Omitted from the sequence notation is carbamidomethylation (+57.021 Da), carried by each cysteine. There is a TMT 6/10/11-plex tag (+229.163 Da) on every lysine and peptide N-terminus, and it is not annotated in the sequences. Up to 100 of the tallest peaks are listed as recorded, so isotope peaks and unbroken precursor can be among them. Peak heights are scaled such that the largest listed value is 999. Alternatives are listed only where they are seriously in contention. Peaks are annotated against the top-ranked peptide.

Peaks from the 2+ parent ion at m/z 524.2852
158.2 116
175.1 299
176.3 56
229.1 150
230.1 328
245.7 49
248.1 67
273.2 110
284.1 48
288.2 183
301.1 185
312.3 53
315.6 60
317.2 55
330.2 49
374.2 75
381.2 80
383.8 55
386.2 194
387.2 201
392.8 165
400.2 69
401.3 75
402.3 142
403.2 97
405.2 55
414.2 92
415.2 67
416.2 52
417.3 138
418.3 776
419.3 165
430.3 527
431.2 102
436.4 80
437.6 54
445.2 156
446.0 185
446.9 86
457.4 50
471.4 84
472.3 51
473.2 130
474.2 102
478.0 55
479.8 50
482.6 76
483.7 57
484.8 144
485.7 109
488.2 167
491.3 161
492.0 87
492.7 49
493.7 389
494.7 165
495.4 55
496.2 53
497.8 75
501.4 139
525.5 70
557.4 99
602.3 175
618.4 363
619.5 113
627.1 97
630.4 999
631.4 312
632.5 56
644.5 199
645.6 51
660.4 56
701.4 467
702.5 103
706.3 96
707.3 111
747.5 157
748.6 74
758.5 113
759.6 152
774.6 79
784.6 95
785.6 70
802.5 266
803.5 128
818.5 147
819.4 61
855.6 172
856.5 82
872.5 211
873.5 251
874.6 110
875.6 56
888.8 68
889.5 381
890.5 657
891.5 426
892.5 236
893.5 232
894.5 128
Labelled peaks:
175.1,y1
418.3,y4
618.4,y6
747.5,y7
374.2,y7^2
430.3,b2
501.4,b3
630.4,b4
701.4,b5
802.5,b6
873.5,b7
229.1,y2-NH3
330.2,y3-NH3
400.2,y4-H2O
401.3,y4-NH3
855.6,b7-H2O
273.2,a1
402.3,a2
473.2,a3
419.3,y4 iso1
431.2,b2 iso1
619.5,y6 iso1
631.4,b4 iso1
702.5,b5 iso1
748.6,y7 iso1
803.5,b6 iso1
856.5,b7-H2O iso1
874.6,b7 iso1
Rank 1: AEAEATAR
Chance of being right: 0.99
Also possible: -
Modified residues: only the fixed ones; Precursor mass error: -0.1 ppm; Backbone bonds with an ion: 7 of 7; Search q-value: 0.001; Measured neutral mass: 1046.556 Da

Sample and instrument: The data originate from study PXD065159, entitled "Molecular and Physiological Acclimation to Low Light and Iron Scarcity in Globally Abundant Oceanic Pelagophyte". Derived from Pelagomonas calceolata. Sample conditions: strain: CCMP1756; material: cells; medium: Aquil synthetic seawater; mixed conditions: iron replete, deplete and resupply at high and low light, day and night, plus pooled reference; fraction: 3. The proteins had been digested by trypsin. For these measurements the instrument was LTQ Orbitrap Velos and fragmentation was done by CID. Low-resolution MS/MS; allow 0.5 m/z on fragment masses.